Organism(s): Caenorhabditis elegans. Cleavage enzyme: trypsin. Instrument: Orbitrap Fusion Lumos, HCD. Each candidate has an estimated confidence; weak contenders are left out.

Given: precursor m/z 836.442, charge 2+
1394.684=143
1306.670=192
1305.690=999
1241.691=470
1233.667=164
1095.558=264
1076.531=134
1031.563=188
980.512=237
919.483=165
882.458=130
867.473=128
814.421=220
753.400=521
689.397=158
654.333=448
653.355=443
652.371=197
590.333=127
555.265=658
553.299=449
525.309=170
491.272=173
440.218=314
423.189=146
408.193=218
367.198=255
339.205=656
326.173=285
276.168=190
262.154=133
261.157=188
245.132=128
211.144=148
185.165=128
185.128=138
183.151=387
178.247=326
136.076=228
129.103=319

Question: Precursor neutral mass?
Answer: Evaluating 2 × (m/z − 1.00728) gives 1670.869 Da.

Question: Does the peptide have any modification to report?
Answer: Yes - cyclisation to pyroglutamate on the N-terminus and oxidation on M13.

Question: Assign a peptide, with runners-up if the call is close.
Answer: (pyro)-QVGVPLDNIVVFM(ox)NK [confident]

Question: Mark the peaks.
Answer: y1-H2O = 129.103 | int PL-CO = 183.151 | int PL = 211.144 | y2 = 261.157 | int PLD = 326.173 | a4 = 339.205 | b4 = 367.198 | y3 = 408.193 | int PLDN = 440.218 | int PLDNI = 553.299 | y4 = 555.265 | y5-CH4SO = 590.333 | int PLDNIV = 652.371 | y11^2+ = 653.355 | y5 = 654.333 | y6-CH4SO = 689.397 | y6 = 753.400 | b9 = 919.483 | y8 = 980.512 | y9-CH4SO = 1031.563 | y9 = 1095.558 | y11-CH4SO = 1241.691 | y11 = 1305.690

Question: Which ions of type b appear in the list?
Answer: b4 and b9.

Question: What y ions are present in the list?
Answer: y2, y3, y4, y5, y6, y8, y9 and y11.

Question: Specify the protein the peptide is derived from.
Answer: Elongation factor Tu, mitochondrial (tufm-1, G5ECM6), residues 163 to 177; it is shared, with other genes numbering 1.